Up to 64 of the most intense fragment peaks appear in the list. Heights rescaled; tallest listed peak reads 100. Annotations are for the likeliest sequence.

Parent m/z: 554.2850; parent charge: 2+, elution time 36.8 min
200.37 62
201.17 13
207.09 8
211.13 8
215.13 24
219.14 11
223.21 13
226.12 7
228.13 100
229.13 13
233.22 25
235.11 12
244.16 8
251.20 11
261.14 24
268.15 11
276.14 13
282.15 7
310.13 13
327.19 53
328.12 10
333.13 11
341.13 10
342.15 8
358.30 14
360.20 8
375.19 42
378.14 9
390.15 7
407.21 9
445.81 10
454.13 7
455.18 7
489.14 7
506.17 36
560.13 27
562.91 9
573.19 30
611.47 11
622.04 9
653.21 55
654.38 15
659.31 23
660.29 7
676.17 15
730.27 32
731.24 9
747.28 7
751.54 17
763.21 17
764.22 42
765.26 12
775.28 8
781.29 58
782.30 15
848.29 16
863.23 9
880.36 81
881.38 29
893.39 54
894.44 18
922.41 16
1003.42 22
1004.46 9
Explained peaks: 261.14 = y2, 375.19 = y3, 506.17 = y4, 653.21 = y5, 781.29 = y6, 880.36 = y7, 228.13 = b2, 327.19 = b3, 455.18 = b4, 489.14 = y4-NH3, 211.13 = b2-NH3, 310.13 = b3-NH3, 654.38 = y5 13C, 782.30 = y6 13C, 881.38 = y7 13C
Best candidate: NLVQFMNNK (almost certain)
Formula: C48H78N14O14S; Intensity explained: 42%; Bonds covered: 6 of 8; Species: Bacillus subtilis; Neutral mass: 1106.555 Da

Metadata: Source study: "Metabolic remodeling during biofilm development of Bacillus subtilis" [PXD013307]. Organism(s): Bacillus subtilis subsp. subtilis NCIB 3610 = ATCC 6051 = DSM 10. Conditions of this sample: strain: NCIB 3610; material: pellicle biofilm cells; time: 28 h. Proteolysis was carried out with trypsin. The technique used to fragment the peptides was HCD. Fragments were measured at unit resolution, so match them within 0.5 m/z.